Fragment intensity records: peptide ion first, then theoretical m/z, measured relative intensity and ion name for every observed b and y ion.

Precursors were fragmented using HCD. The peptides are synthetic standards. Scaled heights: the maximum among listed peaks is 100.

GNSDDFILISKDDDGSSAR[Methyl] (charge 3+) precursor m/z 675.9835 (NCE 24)
• 172.072(25) [b2]
• 189.135(2) [y1]
• 259.104(4) [b3]
• 434.236(2) [y4]
• 482.720(11) [y9^2+]
• 489.158(2) [b5]
• 491.257(8) [y5]
• 526.236(67) [y10^2+]
• 582.778(42) [y11^2+]
• 606.284(10) [y6]
• 639.320(100) [y12^2+]
• 695.862(60) [y13^2+]
• 721.311(3) [y7]
• 749.310(4) [b7]
• 769.396(39) [y14^2+]
• 826.910(42) [y15^2+]
• 836.338(10) [y8]
• 884.423(43) [y16^2+]
• 927.939(90) [y17^2+]
• 975.478(3) [b9]
• 1051.465(4) [y10]

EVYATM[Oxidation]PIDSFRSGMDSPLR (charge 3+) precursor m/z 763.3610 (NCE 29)
• 175.119(2) [y1]
• 229.118(17) [b2]
• 392.182(6) [b3]
• 463.219(1) [b4]
• 472.288(21) [y4]
• 564.266(2) [b5]
• 583.293(2) [y10^2+]
• 626.809(14) [y11^2+]
• 684.322(8) [y12^2+]
• 740.864(2) [y13^2+]
• 789.391(100) [y14^2+]
• 862.908(25) [y15^2+]
• 913.432(37) [y16^2+]
• 948.951(24) [y17^2+]
• 1030.482(28) [y18^2+]

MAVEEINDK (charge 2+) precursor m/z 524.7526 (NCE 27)
• 147.113(3) [y1]
• 203.085(88) [b2]
• 302.153(22) [b3]
• 376.183(12) [y3]
• 423.714(20) [y7^2+]
• 431.196(5) [b4]
• 459.232(2) [y8^2+]
• 489.267(15) [y4]
• 560.238(4) [b5]
• 618.309(37) [y5]
• 673.323(2) [b6]
• 747.352(78) [y6]
• 846.420(100) [y7]
• 917.457(58) [y8]

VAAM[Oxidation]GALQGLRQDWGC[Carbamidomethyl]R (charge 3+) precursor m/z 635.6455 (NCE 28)
• 171.113(25) [b2]
• 175.119(2) [y1]
• 242.150(13) [b3]
• 347.142(3) [y5^2+]
• 389.185(5) [b4]
• 392.171(2) [y3]
• 489.222(4) [y7^2+]
• 517.244(2) [b6]
• 545.764(2) [y8^2+]
• 574.275(12) [y9^2+]
• 578.250(13) [y4]
• 638.304(13) [y10^2+]
• 694.846(22) [y11^2+]
• 730.365(13) [y12^2+]
• 758.875(100) [y13^2+]
• 832.393(33) [y14^2+]
• 867.912(51) [y15^2+]
• 903.430(22) [y16^2+]

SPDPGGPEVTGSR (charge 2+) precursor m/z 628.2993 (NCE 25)
• 175.119(1) [y1]
• 185.092(14) [b2]
• 300.119(53) [b3]
• 319.172(3) [y3]
• 373.196(1) [y7^2+]
• 397.172(2) [b4]
• 420.220(8) [y4]
• 454.193(4) [b5]
• 478.743(100) [y10^2+]
• 511.215(8) [b6]
• 519.289(3) [y5]
• 536.257(42) [y11^2+]
• 584.783(16) [y12^2+]
• 737.310(2) [b8]
• 745.384(16) [y7]
• 802.405(9) [y8]
• 836.378(3) [b9]
• 859.427(11) [y9]
• 956.480(56) [y10]
• 1071.506(13) [y11]

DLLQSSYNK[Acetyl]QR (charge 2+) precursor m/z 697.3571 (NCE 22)
• 175.119(12) [y1]
• 229.118(59) [b2]
• 303.178(15) [y2]
• 342.202(49) [b3]
• 470.261(23) [b4]
• 473.283(14) [y3]
• 526.760(44) [y8^2+]
• 557.293(15) [b5]
• 583.302(49) [y9^2+]
• 587.326(35) [y4]
• 639.844(14) [y10^2+]
• 644.325(5) [b6]
• 750.389(48) [y5]
• 807.388(5) [b7]
• 837.421(48) [y6]
• 921.431(2) [b8]
• 924.453(100) [y7]
• 1052.512(49) [y8]
• 1091.537(5) [b9]
• 1165.596(7) [y9]
• 1219.595(2) [b10]

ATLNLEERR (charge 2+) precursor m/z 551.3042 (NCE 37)
• 173.092(55) [b2]
• 175.119(100) [y1]
• 295.156(2) [y4^2+]
• 331.220(44) [y2]
• 351.698(12) [y5^2+]
• 400.219(29) [b4]
• 408.720(24) [y6^2+]
• 460.263(21) [y3]
• 465.262(52) [y7^2+]
• 513.303(8) [b5]
• 515.786(38) [y8^2+]
• 589.305(16) [y4]
• 642.346(15) [b6]
• 702.389(14) [y5]
• 771.388(2) [b7]
• 816.432(21) [y6]
• 927.489(12) [b8]
• 929.516(10) [y7]

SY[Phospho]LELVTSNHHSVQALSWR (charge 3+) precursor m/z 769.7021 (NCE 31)
• 175.119(9) [y1]
• 331.069(100) [b2]
• 361.198(2) [y2]
• 444.153(39) [b3]
• 448.230(9) [y3]
• 542.288(7) [y9^2+]
• 561.314(3) [y4]
• 573.196(41) [b4]
• 610.818(9) [y10^2+]
• 632.352(6) [y5]
• 667.839(3) [y11^2+]
• 686.280(13) [b5]
• 711.355(17) [y12^2+]
• 760.410(13) [y6]
• 761.879(73) [y13^2+]
• 785.348(2) [b6]
• 811.413(56) [y14^2+]
• 859.478(17) [y7]
• 867.955(50) [y15^2+]
• 932.477(40) [y16^2+]
• 946.510(32) [y8]
• 989.019(36) [y17^2+]
• 1083.569(27) [y9]
• 1220.628(5) [y10]

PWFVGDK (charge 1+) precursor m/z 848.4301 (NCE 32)
• 284.139(66) [b2]
• 319.161(19) [y3]
• 418.230(60) [y4]
• 431.208(100) [b3]
• 530.276(36) [b4]
• 565.298(80) [y5]
• 587.298(14) [b5]
• 702.325(38) [b6]
• 751.377(23) [y6]

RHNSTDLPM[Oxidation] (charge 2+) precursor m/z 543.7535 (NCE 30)
• 166.053(9) [y1]
• 263.106(100) [y2]
• 294.167(1) [b2]
• 356.162(9) [b6^2+]
• 376.190(3) [y3]
• 408.210(1) [b3]
• 412.704(5) [b7^2+]
• 461.230(4) [b8^2+]
• 495.242(2) [b4]
• 596.290(2) [b5]
• 711.317(63) [b6]
• 824.401(70) [b7]

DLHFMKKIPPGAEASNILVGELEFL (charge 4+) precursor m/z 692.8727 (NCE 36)
• 132.102(52) [y1]
• 229.118(13) [b2]
• 279.170(45) [y2]
• 366.177(20) [b3]
• 408.213(3) [y3]
• 513.246(14) [b4]
• 579.631(5) [b16^3+]
• 655.021(5) [b18^3+]
• 668.366(5) [b12^2+]
• 732.887(9) [b13^2+]
• 768.406(12) [b14^2+]
• 806.429(4) [y7]
• 811.922(19) [b15^2+]
• 868.943(100) [b16^2+]
• 925.485(77) [b17^2+]
• 982.027(29) [b18^2+]
• 1013.560(17) [b8]
• 1031.561(8) [b19^2+]
• 1060.072(5) [b20^2+]
• 1110.613(5) [b9]
• 1124.593(9) [b21^2+]

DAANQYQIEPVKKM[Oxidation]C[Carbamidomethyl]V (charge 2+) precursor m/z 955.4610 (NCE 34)
• 187.071(100) [b2]
• 258.108(73) [b3]
• 278.117(35) [y2]
• 372.151(73) [b4]
• 425.152(36) [y3]
• 500.210(74) [b5]
• 553.247(58) [y4]
• 624.328(1) [y10^2+]
• 663.273(40) [b6]
• 681.342(57) [y5]
• 705.860(4) [y11^2+]
• 769.889(5) [y12^2+]
• 780.411(7) [y6]
• 791.332(13) [b7]
• 816.906(2) [b14^2+]
• 826.910(4) [y13^2+]
• 862.429(3) [y14^2+]
• 877.463(88) [y7]
• 904.416(9) [b8]
• 1006.506(19) [y8]
• 1033.458(4) [b9]
• 1119.590(16) [y9]
• 1247.649(8) [y10]
• 1410.712(6) [y11]

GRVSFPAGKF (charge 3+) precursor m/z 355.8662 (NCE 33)
• 166.086(15) [y1]
• 214.130(26) [b2]
• 260.150(33) [y5^2+]
• 294.181(17) [y2]
• 313.198(8) [b3]
• 351.203(20) [y3]
• 400.230(66) [b4]
• 422.240(30) [y4]
• 519.293(100) [y5]
• 547.299(33) [b5]

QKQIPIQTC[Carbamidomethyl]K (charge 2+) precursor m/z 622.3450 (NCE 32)
• 147.113(4) [y1]
• 257.161(5) [b2]
• 307.143(10) [y2]
• 373.697(1) [y6^2+]
• 385.219(12) [b3]
• 408.191(14) [y3]
• 498.303(4) [b4]
• 536.250(11) [y4]
• 558.316(4) [y9^2+]
• 649.334(4) [y5]
• 746.387(100) [y6]
• 859.471(16) [y7]
• 987.529(11) [y8]